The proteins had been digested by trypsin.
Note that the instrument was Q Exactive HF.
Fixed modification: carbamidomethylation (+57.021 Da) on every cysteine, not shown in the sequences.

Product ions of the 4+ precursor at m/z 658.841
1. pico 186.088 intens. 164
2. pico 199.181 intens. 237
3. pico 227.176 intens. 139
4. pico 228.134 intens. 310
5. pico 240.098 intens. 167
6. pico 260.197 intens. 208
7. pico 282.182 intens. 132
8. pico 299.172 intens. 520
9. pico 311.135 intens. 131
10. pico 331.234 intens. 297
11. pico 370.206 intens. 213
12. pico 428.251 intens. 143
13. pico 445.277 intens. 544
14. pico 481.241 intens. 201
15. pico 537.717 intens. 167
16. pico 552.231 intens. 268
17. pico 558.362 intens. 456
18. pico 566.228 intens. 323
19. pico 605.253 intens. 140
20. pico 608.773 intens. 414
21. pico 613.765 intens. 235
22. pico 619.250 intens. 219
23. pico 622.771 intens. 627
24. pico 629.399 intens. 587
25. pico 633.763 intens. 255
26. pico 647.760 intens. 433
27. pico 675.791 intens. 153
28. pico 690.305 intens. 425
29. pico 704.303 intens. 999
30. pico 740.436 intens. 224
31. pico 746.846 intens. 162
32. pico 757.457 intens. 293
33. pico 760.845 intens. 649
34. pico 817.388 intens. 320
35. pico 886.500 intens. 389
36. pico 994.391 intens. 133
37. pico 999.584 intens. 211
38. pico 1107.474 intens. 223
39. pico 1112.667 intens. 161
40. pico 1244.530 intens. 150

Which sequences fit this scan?
1) LGFEEGHSYSHYLLIEQAINALK - 99%

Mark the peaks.
186.088 internal-NA, 199.181 internal-LL-CO, 227.176 internal-LL, 228.134 internal-IN, 260.197 y2, 299.172 internal-AIN, 331.234 y3, 370.206 internal-AINA, 428.251 y4-NH3, 445.277 y4, 558.362 y5, 613.765 b11-H2O++, 622.771 b11++, 629.399 y6, 704.303 b12++, 740.436 y7-NH3, 757.457 y7, 760.845 b13++, 817.388 b14++, 886.500 y8, 999.584 y9, 1107.474 b10, 1112.667 y10, 1244.530 b11

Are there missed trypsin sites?
Count: 0.

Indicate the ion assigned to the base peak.
The ion observed at m/z 704.303 is b12++. It represents the first 12 residues (LGFEEGHSYSHY), charge 2+.

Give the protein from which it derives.
Adenine-specific methyltransferase (SAMEA70153168_00157, A0A9N8NRG4), residues 193 to 215; number of other genes with the same peptide: 8.

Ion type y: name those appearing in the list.
y2, y3, y4, y5, y6, y7, y8, y9 and y10.